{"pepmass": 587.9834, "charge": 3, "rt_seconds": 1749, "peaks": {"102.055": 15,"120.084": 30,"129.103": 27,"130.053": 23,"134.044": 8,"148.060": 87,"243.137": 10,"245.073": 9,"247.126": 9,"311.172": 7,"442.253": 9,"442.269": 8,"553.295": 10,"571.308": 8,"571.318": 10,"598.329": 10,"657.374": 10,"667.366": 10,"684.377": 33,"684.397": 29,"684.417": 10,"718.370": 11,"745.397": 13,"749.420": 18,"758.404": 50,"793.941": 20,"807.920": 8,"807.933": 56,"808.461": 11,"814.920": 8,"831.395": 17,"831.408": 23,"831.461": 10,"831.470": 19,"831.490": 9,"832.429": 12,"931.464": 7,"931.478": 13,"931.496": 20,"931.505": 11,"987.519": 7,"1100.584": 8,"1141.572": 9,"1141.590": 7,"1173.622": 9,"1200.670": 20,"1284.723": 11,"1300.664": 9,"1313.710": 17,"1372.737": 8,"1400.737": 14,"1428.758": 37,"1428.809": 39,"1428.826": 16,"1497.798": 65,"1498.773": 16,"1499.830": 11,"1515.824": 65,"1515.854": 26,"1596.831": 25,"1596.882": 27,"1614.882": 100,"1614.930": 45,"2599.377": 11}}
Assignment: KAEIELFVNRLDSVE (99%)
Modified residues: none; Chemical formula: C78H128N20O26; Theoretical neutral mass: 1760.9309 Da; Precursor error: -1.4 ppm; Explained intensity: 54%; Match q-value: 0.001; Protein: Transmembrane 9 superfamily member 2 (TM9SF2, Q99805); Position in protein: 57-71; Taxon: Homo sapiens; Neutral mass: 1760.928 Da
Labelled peaks: b14 (1614.882) | y1 (148.060) | b13 (1515.824) | b13-H2O (1497.798) | b14^2 (807.933) | b13^2 (758.404) | b12 (1428.809) | b6 (684.397) | b14-H2O (1596.882) | b10 (1200.670) | b13-H2O^2 (749.420) | b13-NH3 (1498.773) | immonium E (102.055) | y8 (931.478) | y7 (832.429) | y6 (718.370) | b5-H2O (553.295) | b7 (831.461) | b11^2 (657.374) | b6-NH3 (667.366) | y10-H2O (1173.622) | y2 (247.126) | b5 (571.308) | b4 (442.269) | b3-H2O (311.172)

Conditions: Derived from Homo sapiens. Sample conditions: run type: fraction series; strain: IHW09084; material: HLA-homozygous B lymphoblastoid cells; medium: RPMI with 15% fetal bovine serum and sodium pyruvate; extract: HLA-DQ-bound peptides (SPVL3 antibody affinity eluate); fraction: RP-HPLC fraction 24. Was there a digestion step? No, the peptides were measured without protease treatment. The instrument in this experiment was TripleTOF 5600.